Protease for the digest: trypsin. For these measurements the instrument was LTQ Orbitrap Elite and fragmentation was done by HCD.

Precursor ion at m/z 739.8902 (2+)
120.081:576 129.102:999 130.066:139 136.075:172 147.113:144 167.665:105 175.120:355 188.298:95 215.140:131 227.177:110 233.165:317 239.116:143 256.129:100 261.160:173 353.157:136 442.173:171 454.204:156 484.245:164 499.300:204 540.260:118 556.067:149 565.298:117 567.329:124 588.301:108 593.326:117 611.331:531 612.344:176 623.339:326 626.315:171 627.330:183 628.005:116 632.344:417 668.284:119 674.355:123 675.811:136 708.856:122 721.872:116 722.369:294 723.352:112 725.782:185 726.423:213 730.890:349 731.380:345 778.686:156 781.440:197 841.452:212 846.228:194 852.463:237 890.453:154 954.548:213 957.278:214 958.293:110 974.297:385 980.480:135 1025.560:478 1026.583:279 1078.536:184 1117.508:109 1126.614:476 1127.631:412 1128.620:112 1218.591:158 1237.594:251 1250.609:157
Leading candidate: NTHTALDNLPGGLR
Confidence in the match: almost certain
Mods: none
Monoisotopic mass: 1477.7637 Da
Precursor error: +1.4 ppm
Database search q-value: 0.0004
Measured neutral mass: 1477.766 Da
Fragment matches: y1 = 175.12, y5 = 499.30, y7 = 726.42, y8 = 841.45, y9 = 954.55, y10 = 1025.56, y11 = 1126.61, y12(2+) = 632.34, b3 = 353.16, b4 = 454.20, b9 = 980.48, y12-H2O(2+) = 623.34, y13-NH3(2+) = 674.36, prec-H2O(2+) = 730.89, prec-NH3(2+) = 731.38